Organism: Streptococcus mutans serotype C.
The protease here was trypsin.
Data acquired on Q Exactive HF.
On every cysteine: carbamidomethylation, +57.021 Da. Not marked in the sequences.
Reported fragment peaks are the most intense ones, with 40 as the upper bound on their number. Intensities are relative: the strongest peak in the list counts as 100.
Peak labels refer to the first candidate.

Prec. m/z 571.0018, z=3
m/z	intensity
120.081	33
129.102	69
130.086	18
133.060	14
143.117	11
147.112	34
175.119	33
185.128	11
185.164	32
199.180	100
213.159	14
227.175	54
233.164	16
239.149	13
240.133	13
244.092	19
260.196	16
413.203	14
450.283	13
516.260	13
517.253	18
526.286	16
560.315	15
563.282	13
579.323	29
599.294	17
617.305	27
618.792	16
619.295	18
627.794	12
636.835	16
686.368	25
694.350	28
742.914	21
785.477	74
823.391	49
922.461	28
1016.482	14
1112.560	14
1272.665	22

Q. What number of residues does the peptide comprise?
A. Length: 15 residues.

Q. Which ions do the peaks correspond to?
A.
* 147.112 = y1 +K
* 260.196 = y2 +I
* 785.477 = y7
* 579.323 = y10^2+ +DEK
* 1272.665 = y11 +D
* 636.835 = y11^2+
* 686.368 = y12^2+ +V
* 742.914 = y13^2+ +I
* 227.175 = b2 +IL
* 129.102 = y1-H2O
* 130.086 = y1-NH3
* 560.315 = b10-NH3^2+
* 199.180 = a2
* 185.164 = internal IV-CO
* 213.159 = internal IV
* 413.203 = internal PISD
* 526.286 = internal PISDI

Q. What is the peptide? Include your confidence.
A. ILIVDDEKPISDIIK, probability 0.99
Probable co-eluting peptide: VREMTLNDGHTFVALDQVEDEFKR/5 at m/z 570.68, with y1 175.119, y3 450.283, b4 516.260, b5 617.305, y5 694.350, y6 823.391, y7 922.461, b9 1016.482